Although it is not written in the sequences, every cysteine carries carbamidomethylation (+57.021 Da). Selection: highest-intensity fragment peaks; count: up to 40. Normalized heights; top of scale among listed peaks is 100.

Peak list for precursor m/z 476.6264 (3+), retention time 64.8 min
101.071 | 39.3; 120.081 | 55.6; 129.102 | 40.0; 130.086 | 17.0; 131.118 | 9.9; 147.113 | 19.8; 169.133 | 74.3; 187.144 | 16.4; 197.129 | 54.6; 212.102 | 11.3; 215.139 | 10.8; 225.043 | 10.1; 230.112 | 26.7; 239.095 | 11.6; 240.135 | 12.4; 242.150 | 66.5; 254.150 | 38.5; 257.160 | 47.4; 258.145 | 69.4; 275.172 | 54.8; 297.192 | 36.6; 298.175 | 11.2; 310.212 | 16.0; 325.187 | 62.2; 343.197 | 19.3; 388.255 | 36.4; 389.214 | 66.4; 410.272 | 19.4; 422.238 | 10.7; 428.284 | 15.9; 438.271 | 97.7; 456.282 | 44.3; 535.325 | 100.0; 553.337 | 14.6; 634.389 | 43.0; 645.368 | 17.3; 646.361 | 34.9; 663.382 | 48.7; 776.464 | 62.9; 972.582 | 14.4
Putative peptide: AGTLLPVIQFLQK
How sure: confident
Lower-ranked matches: -
Elemental formula: C68H114N16O17
Precursor error: +1.8 ppm
Share of listed intensity explained: 83%
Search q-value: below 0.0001
Source protein: Periodic tryptophan protein 2 homolog (PWP2, Q15269)
Position in protein: 838-850
Taxon: Homo sapiens
Neutral mass: 1426.857 Da
Fragment annotation:
101.071 | 39.3 a2+; 120.081 | 55.6 Imm-F; 129.102 | 40.0 y1-H2O+; 130.086 | 17.0 y1-NH3+; 131.118 | 9.9 unknown; 147.113 | 19.8 y1+; 169.133 | 74.3 int(PV-CO); 187.144 | 16.4 int(TL-CO); 197.129 | 54.6 int(PV); 212.102 | 11.3 b3-H2O+; 215.139 | 10.8 int(TL); 225.043 | 10.1 unknown; 230.112 | 26.7 b3+; 239.095 | 11.6 unknown; 240.135 | 12.4 unknown; 242.150 | 66.5 int(IQ); 254.150 | 38.5 unknown; 257.160 | 47.4 y2-H2O+; 258.145 | 69.4 y2-NH3+; 275.172 | 54.8 y2+; 297.192 | 36.6 unknown; 298.175 | 11.2 unknown; 310.212 | 16.0 int(LPV); 325.187 | 62.2 b4-H2O+; 343.197 | 19.3 b4+; 388.255 | 36.4 y3+; 389.214 | 66.4 unknown; 410.272 | 19.4 unknown; 422.238 | 10.7 unknown; 428.284 | 15.9 a5+; 438.271 | 97.7 y7++; 456.282 | 44.3 b5+; 535.325 | 100.0 y4+; 553.337 | 14.6 b6+; 634.389 | 43.0 b7-H2O+; 645.368 | 17.3 unknown; 646.361 | 34.9 y5-NH3+; 663.382 | 48.7 y5+; 776.464 | 62.9 y6+; 972.582 | 14.4 y8+

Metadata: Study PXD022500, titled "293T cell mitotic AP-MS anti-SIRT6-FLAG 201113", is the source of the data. The biological source of the sample is Homo sapiens. Recorded for this sample: strain: HEK293T; material: cells; treatment: paclitaxel (mitotic arrest); time: mitosis; medium: DMEM with 10% fetal bovine serum; extract: anti-FLAG immunoprecipitation, in-gel digest. The peptides result from digestion with trypsin. The mass spectrometer used was Q Exactive HF, with HCD as the fragmentation method.